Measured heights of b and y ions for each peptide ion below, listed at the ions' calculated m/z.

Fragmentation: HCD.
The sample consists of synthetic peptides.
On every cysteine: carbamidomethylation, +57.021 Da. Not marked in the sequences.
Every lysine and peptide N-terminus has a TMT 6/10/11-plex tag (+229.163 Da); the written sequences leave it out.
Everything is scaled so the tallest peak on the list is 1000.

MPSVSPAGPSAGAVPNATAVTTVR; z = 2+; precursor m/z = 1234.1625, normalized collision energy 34
<pre>
175.12 170 (y1)
361.21 1000 (b1)
458.26 30 (b2)
476.28 70 (y4)
545.30 170 (b3)
644.36 420 (b4)
646.39 60 (y6)
731.40 750 (b5)
747.44 60 (y7)
818.47 60 (y8)
868.97 270 (y19(2+))
899.49 170 (b7)
912.48 60 (y20(2+))
956.51 200 (b8)
1029.57 750 (y10)
1054.06 330 (y23(2+))
1128.64 130 (y11)
1140.59 50 (b10)
1199.67 50 (y12)
1256.70 290 (y13)
1327.73 90 (y14)
1339.69 140 (b13)
1414.76 50 (y15)
1438.76 290 (b14)
1511.82 220 (y16)
1568.84 180 (y17)
1639.88 60 (y18)
1736.93 270 (y19)
1823.96 110 (y20)
</pre>

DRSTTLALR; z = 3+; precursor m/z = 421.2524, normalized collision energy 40
<pre>
175.12 1000 (y1)
251.15 190 (b2(2+))
288.20 110 (y2)
294.67 40 (b3(2+))
345.20 210 (b1)
359.24 450 (y3)
395.72 190 (b5(2+))
452.26 340 (b6(2+))
459.28 180 (y8(2+))
472.32 340 (y4)
487.78 210 (b7(2+))
544.32 90 (b8(2+))
573.37 190 (y5)
674.42 90 (y6)
761.45 120 (y7)
790.43 40 (b5)
903.51 50 (b6)
</pre>

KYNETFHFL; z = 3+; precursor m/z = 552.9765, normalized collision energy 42
<pre>
132.10 20 (y1)
279.17 90 (y2)
294.22 40 (b1(2+))
375.75 50 (b2(2+))
416.23 20 (y3)
432.77 160 (b3(2+))
497.29 650 (b4(2+))
547.82 1000 (b5(2+))
587.43 40 (b1)
621.35 260 (b6(2+))
864.53 20 (b3)
993.58 40 (b4)
1094.62 50 (b5)
1241.69 20 (b6)
</pre>